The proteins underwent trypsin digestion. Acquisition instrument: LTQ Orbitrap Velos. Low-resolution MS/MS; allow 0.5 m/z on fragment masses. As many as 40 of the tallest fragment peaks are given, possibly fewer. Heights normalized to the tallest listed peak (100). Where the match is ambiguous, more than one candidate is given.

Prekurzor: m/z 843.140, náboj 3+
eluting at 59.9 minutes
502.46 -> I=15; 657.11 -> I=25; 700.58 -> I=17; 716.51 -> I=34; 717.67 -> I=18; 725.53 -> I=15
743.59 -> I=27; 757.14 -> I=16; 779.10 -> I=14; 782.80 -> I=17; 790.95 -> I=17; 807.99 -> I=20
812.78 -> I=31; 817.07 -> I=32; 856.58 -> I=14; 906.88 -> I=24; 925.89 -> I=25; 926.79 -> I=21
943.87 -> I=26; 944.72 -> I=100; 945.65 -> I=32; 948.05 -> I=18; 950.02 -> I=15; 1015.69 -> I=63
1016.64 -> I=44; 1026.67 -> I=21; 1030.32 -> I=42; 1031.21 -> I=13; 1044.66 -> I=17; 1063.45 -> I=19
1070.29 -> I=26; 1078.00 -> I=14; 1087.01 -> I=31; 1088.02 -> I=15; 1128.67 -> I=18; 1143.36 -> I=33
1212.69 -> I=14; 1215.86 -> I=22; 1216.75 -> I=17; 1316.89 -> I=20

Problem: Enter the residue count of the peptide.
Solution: A total of 23 residues.

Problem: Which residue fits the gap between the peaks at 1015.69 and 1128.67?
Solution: The interval measures 112.98 and matches leucine or isoleucine (L/I), residue mass 113.08.

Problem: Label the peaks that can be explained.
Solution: y4 = 502.46 | y6 +TI = 716.51 | y8 +ID = 944.72 | y9 +A = 1015.69 | y10 +I = 1128.67 | y11 +S = 1215.86 | y12 +T = 1316.89 | y19^2+ = 1030.32 | y20^2+ +I = 1087.01 | y21^2+ +I = 1143.36 | b9 = 1026.67 | b12^2+ +GKT = 657.11 | b13^2+ +S = 700.58 | b14^2+ +I = 757.14 | b17^2+ +AID = 906.88 | b20^2+ +TII = 1070.29 | y6 13C = 717.67 | y8 13C = 945.65 | y9 13C = 1016.64 | y11 13C = 1216.75

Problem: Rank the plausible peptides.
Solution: ELIIGDRQTGKTSIAIDTIINQK
Posterior probability: 99%

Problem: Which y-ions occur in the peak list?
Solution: y4, y6, y8, y9, y10, y11, y12, y19, y20 and y21.

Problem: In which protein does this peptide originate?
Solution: ATP synthase subunit alpha (ATP5F1AW, A0A8V0YK12), residues 208 to 230 (shared; other genes: 2).

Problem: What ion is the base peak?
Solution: At m/z 944.72 the ion is y8, which denotes the last 8 residues (IDTIINQK), charge 1+.

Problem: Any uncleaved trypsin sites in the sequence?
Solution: The number of missed sites is 2: after R7 and K11.